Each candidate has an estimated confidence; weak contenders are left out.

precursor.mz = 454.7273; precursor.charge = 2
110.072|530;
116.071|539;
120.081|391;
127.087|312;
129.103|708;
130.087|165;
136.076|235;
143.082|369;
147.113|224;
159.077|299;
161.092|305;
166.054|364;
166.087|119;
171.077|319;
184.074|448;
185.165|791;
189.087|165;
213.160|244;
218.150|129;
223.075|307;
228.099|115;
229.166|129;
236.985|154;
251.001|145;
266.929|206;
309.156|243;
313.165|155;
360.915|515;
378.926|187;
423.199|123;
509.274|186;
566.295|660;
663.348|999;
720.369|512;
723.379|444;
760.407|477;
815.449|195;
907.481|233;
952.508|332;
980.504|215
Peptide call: STGPGGSFAK
Match confidence: almost certain, 99%
Formula: C39H61N11O14
Calculated mass: 907.4399 Da
Cleavages seen: 6 of 9
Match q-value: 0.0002
Source protein: Dynein axonemal assembly factor 9 (DNAAF9, Q5TEA3)
Organism: Homo sapiens
Observed mass: 907.440 Da
Identified fragments:
120.081  Imm-F
129.103  y1-H2O
130.087  y1-NH3
147.113  y1
161.092  a2
171.077  b2-H2O
189.087  b2
218.150  y2
228.099  b3-H2O
509.274  y5
566.295  y6
663.348  y7
720.369  y8

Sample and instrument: Sample source (organism): Homo sapiens. Sample details: material: lung tumor tissue; clinical group: non-small cell lung carcinoma; extract: MHC class I immunoprecipitation (W6/32), eluted peptides. No digest: the peptides were measured without adding a protease. Analysis was carried out on orbitrap.